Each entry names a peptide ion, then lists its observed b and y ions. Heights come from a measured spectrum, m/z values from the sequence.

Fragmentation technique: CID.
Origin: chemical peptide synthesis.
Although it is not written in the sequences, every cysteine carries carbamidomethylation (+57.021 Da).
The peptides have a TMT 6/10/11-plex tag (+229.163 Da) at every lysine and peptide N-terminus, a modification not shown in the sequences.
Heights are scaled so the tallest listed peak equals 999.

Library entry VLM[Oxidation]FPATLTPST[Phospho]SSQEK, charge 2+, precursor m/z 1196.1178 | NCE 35
picco 376.276 int. 280 = y1;
picco 442.323 int. 120 = b2;
picco 505.318 int. 90 = y2;
picco 586.773 int. 70 = y8 2+;
picco 589.358 int. 170 = b3;
picco 633.377 int. 80 = y3;
picco 637.297 int. 100 = y9 2+;
picco 693.839 int. 20 = y10 2+;
picco 720.409 int. 410 = y4;
picco 736.427 int. 350 = b4;
picco 744.363 int. 60 = y11 2+;
picco 779.882 int. 60 = y12 2+;
picco 807.441 int. 460 = y5;
picco 828.408 int. 60 = y13 2+;
picco 833.479 int. 170 = b5;
picco 904.516 int. 140 = b6;
picco 975.460 int. 70 = y15 2+;
picco 988.455 int. 90 = y6;
picco 1005.564 int. 250 = b7;
picco 1032.002 int. 999 = y16 2+;
picco 1075.487 int. 180 = y7;
picco 1118.648 int. 509 = b8;
picco 1172.540 int. 509 = y8;
picco 1219.696 int. 390 = b9;
picco 1273.587 int. 190 = y9;
picco 1316.749 int. 50 = b10;
picco 1386.672 int. 60 = y10;
picco 1403.781 int. 40 = b11;
picco 1487.719 int. 230 = y11;
picco 1558.756 int. 150 = y12;
picco 1584.795 int. 20 = b12;
picco 1655.809 int. 190 = y13;
picco 1671.827 int. 50 = b13;
picco 1758.859 int. 20 = b14;
picco 1802.877 int. 40 = y14;
picco 1886.917 int. 20 = b15;
picco 1949.913 int. 10 = y15

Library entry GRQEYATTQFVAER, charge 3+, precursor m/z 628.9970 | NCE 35
picco 222.150 int. 40 = b2 2+;
picco 286.179 int. 70 = b3 2+;
picco 287.192 int. 60 = b1;
picco 304.162 int. 50 = y2;
picco 350.701 int. 310 = b4 2+;
picco 375.199 int. 100 = y3;
picco 432.232 int. 130 = b5 2+;
picco 443.293 int. 70 = b2;
picco 467.751 int. 120 = b6 2+;
picco 474.267 int. 200 = y4;
picco 476.248 int. 40 = y8 2+;
picco 511.767 int. 30 = y9 2+;
picco 518.275 int. 170 = b7 2+;
picco 568.799 int. 210 = b8 2+;
picco 571.351 int. 60 = b3;
picco 593.299 int. 150 = y10 2+;
picco 621.336 int. 340 = y5;
picco 632.828 int. 310 = b9 2+;
picco 657.820 int. 20 = y11 2+;
picco 700.394 int. 40 = b4;
picco 706.362 int. 999 = b10 2+;
picco 749.394 int. 290 = y6;
picco 755.896 int. 809 = b11 2+;
picco 791.415 int. 569 = b12 2+;
picco 850.442 int. 250 = y7;
picco 855.936 int. 819 = b13 2+;
picco 863.457 int. 140 = b5;
picco 934.494 int. 70 = b6;
picco 951.489 int. 200 = y8;
picco 1022.527 int. 140 = y9;
picco 1035.542 int. 40 = b7;
picco 1136.590 int. 20 = b8;
picco 1185.590 int. 130 = y10;
picco 1264.648 int. 20 = b9;
picco 1314.632 int. 20 = y11;
picco 1442.691 int. 10 = y12

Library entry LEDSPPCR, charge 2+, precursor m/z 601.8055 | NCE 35
picco 175.119 int. 10 = y1;
picco 343.254 int. 40 = b1;
picco 432.202 int. 10 = y3;
picco 472.297 int. 70 = b2;
picco 529.255 int. 80 = y4;
picco 587.324 int. 989 = b3;
picco 616.287 int. 999 = y5;
picco 674.356 int. 140 = b4;
picco 731.314 int. 40 = y6;
picco 771.409 int. 20 = b5;
picco 860.357 int. 40 = y7;
picco 1028.492 int. 30 = b7

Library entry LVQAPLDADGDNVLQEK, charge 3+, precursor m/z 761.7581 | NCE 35
picco 317.192 int. 33 = y3 2+;
picco 343.254 int. 67 = b1;
picco 373.734 int. 50 = y4 2+;
picco 376.276 int. 483 = y1;
picco 442.323 int. 83 = b2;
picco 505.318 int. 583 = y2;
picco 537.803 int. 17 = y7 2+;
picco 566.314 int. 50 = y8 2+;
picco 570.381 int. 183 = b3;
picco 623.827 int. 50 = y9 2+;
picco 633.377 int. 633 = y3;
picco 641.418 int. 416 = b4;
picco 716.859 int. 50 = y11 2+;
picco 738.471 int. 67 = b5;
picco 746.461 int. 999 = y4;
picco 773.402 int. 17 = y12 2+;
picco 821.928 int. 50 = y13 2+;
picco 845.529 int. 117 = y5;
picco 851.555 int. 183 = b6;
picco 857.446 int. 33 = y14 2+;
picco 921.476 int. 33 = y15 2+;
picco 959.572 int. 67 = y6;
picco 966.582 int. 166 = b7;
picco 971.010 int. 33 = y16 2+;
picco 1037.619 int. 150 = b8;
picco 1074.599 int. 17 = y7;
picco 1131.621 int. 33 = y8;
picco 1152.646 int. 83 = b9;
picco 1209.668 int. 17 = b10;
picco 1246.648 int. 17 = y9;
picco 1324.695 int. 50 = b11;
picco 1438.738 int. 33 = b12;
picco 1537.806 int. 50 = b13;
picco 1650.890 int. 33 = b14